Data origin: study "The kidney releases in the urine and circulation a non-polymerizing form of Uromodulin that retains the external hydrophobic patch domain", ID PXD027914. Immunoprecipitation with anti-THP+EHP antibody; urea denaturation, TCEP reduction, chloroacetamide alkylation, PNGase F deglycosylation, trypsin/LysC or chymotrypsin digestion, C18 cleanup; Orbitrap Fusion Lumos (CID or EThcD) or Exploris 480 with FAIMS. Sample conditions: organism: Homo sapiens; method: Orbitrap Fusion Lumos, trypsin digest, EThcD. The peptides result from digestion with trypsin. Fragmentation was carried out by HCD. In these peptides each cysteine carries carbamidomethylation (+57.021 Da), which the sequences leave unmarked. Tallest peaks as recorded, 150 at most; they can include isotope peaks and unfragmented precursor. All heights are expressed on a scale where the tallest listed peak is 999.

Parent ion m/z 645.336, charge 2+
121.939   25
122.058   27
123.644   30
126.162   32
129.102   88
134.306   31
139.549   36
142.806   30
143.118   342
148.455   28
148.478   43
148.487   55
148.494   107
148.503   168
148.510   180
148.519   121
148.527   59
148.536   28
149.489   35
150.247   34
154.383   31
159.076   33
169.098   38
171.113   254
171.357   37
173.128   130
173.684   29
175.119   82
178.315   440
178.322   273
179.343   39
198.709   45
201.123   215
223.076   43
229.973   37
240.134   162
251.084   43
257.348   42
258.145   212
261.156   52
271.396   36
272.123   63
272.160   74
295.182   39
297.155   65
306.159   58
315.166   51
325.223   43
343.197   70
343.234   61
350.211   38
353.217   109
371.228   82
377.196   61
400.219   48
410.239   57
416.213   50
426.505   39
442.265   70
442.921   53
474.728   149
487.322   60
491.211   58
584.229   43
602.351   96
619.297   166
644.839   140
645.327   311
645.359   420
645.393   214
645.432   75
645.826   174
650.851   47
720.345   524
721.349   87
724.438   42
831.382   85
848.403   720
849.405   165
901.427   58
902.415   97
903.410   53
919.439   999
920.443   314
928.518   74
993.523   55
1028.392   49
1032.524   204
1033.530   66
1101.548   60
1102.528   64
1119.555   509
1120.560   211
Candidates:
#1 AVSLAQTNQAMR - 99%
Matched intensity: 56%; Bond coverage: 9 of 11; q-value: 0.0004; Neutral mass: 1288.657 Da; Order taken from the database: A1-V2, N8-Q9
Fragment matches:
175.12 y1
306.16 y2
377.20 y3
619.30 y5
720.35 y6
848.40 y7
919.44 y8
1032.52 y9
1119.56 y10
171.11 b2
258.15 b3
371.23 b4
442.27 b5
831.38 y7-NH3
901.43 y8-H2O
902.42 y8-NH3
1101.55 y10-H2O
1102.53 y10-NH3
240.13 b3-H2O
353.22 b4-H2O
143.12 a2
343.23 a4
173.13 internal SL-CO
201.12 internal SL
272.16 internal SLA
400.22 internal SLAQ
721.35 y6 M+1
849.41 y7 M+1
920.44 y8 M+1
1033.53 y9 M+1
1120.56 y10 M+1